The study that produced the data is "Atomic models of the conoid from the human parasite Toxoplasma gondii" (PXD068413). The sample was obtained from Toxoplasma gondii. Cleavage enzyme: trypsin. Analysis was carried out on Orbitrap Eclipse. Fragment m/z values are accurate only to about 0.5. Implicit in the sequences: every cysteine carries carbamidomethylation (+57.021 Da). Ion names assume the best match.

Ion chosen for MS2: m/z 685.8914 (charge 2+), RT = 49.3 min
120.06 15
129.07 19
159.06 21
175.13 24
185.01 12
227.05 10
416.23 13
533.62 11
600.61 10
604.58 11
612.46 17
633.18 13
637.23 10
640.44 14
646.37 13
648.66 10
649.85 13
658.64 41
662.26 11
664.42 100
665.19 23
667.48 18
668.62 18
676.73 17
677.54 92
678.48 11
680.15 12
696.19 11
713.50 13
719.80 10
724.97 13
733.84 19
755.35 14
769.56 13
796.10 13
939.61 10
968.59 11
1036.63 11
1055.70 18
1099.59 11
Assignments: 175.13 -> y1 +R | 658.64 -> y6 | 1099.59 -> y11 | 416.23 -> b4 | 713.50 -> b7 +ALL | 640.44 -> y6-H2O | 129.07 -> a1
Sequence: RDSGALLPSSLVR
Certainty: 90%
Mods: none
Elemental formula: C58H103N19O19
Theoretical neutral mass: 1369.7678 Da
Precursor mass error: +0.4 ppm
Explained intensity: 18%
Bond coverage: 4 of 12
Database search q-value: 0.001